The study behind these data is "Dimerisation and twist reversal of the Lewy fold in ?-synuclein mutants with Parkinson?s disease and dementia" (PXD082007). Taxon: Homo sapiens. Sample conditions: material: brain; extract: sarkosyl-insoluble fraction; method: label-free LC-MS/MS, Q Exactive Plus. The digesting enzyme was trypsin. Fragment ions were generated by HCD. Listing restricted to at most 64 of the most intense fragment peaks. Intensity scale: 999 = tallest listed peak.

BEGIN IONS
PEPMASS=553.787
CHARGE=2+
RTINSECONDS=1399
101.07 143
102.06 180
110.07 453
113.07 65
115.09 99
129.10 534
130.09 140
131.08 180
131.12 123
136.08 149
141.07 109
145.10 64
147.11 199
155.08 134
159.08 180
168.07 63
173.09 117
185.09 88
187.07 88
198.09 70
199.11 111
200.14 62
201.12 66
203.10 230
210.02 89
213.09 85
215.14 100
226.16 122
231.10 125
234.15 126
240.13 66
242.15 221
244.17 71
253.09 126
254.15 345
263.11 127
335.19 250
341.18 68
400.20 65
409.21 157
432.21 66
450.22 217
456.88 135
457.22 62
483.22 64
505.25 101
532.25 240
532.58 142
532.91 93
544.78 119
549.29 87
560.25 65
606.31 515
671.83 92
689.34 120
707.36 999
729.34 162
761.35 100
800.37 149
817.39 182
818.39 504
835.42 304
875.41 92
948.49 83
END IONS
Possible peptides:
* GTIQTGVDTSK - near certain, 99%
PTMs: none | Molecular formula: C45H79N13O19 | Calculated mass: 1105.5615 Da | Backbone bonds with an ion: 9 of 10 | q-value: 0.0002 | From protein: Perilipin-4 (PLIN4, Q96Q06) | Protein's organism: Homo sapiens | Order not shown by the fragments: G1-T2
Peak annotations:
147.11 y_1+ +K
234.15 y_2+ +S
335.19 y_3+ +T
450.22 y_4+ +D
549.29 y_5+ +V
606.31 y_6+ +G
707.36 y_7+ +T
835.42 y_8+ +Q
948.49 y_9+ +I
159.08 b_2+ +GT
129.10 y_1-H2O+
130.09 y_1-NH3+
432.21 y_4-H2O+
689.34 y_7-H2O+
817.39 y_8-H2O+
818.39 y_8-NH3+
409.21 y_8-H2O++
141.07 b_2-H2O+
254.15 b_3-H2O+
131.08 a_2+
244.17 a_3+
544.78 precursor-H2O++
215.14 TI internal
242.15 IQ internal
101.07 Q immonium